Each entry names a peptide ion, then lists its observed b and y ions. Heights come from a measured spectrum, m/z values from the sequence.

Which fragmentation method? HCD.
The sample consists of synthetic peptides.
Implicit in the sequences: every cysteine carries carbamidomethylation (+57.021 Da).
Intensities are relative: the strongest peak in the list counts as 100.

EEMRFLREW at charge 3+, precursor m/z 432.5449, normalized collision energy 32
519.27/100 "y7^2+"
453.75/85 "y6^2+"
490.24/64 "y3"
603.32/35 "y4"
583.79/30 "y8^2+"
750.39/28 "y5"
481.75/8 "b7^2+"
205.10/7 "y1"
546.27/7 "b8^2+"
259.09/1 "b2"

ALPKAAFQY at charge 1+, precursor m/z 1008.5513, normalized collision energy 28
824.43/100 "y7"
552.35/38 "b6"
699.42/29 "b7"
481.31/27 "b5"
827.48/21 "b8"
310.14/4 "y2"
410.28/4 "b4"
599.28/3 "y5"
727.38/3 "y6"
282.18/2 "b3"
457.21/2 "y3"

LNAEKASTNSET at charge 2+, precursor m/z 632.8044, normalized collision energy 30
228.13/100 "b2"
1037.47/41 "y10"
120.07/34 "y1"
299.17/31 "b3"
627.35/20 "b6"
929.47/19 "b9"
1016.50/19 "b10"
508.75/15 "b10^2+"
966.44/15 "y9"
428.21/13 "b4"
714.38/13 "b7"
837.39/12 "y8"
1151.52/12 "y11"
465.24/11 "b9^2+"
249.11/10 "y2"
815.43/9 "b8"
336.14/8 "y3"
573.28/6 "b11^2+"
1145.54/6 "b11"
709.30/3 "y7"
450.18/2 "y4"